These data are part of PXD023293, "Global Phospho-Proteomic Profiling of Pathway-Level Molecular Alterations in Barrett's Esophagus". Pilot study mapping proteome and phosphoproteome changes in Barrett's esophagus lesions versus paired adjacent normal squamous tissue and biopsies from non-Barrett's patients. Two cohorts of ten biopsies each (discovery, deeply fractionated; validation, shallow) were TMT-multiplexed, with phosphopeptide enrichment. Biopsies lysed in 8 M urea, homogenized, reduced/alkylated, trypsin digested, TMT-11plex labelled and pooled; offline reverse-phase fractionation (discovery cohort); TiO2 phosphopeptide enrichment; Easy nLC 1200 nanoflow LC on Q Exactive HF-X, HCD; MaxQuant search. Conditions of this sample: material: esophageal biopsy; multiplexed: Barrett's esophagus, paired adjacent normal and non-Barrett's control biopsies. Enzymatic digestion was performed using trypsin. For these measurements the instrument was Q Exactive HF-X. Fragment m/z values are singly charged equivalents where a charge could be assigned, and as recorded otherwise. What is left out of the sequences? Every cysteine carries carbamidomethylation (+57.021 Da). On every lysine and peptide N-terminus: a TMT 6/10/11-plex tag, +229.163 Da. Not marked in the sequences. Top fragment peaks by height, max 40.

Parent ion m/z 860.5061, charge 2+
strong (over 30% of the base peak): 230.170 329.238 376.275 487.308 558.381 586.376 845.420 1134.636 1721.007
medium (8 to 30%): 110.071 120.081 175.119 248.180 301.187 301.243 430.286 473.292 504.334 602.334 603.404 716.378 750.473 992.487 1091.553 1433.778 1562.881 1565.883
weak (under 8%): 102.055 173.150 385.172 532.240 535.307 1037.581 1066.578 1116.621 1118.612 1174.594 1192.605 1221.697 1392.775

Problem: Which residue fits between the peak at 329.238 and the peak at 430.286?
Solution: Observed difference: 101.048. Matching residue: threonine (T). Residue mass: 101.048.

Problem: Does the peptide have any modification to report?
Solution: No, none to report.

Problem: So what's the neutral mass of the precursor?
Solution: Applying (m/z − 1.00728) × 2 yields 1718.998 Da.

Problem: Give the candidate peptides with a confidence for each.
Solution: VTGVPGTEFVQK
Match confidence: 0.99

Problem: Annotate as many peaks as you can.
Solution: 376.28 y1+, 504.33 y2+, 603.40 y3+, 750.47 y4+, 1037.58 y7+, 1134.64 y8+, 329.24 b1+, 430.29 b2+, 487.31 b3+, 586.38 b4+, 1116.62 y8-H2O+, 301.24 a1+, 558.38 a4+, 385.17 PGTE internal, 532.24 PGTEF internal, 102.06 Imm-E, 120.08 Imm-F, 230.17 intact tag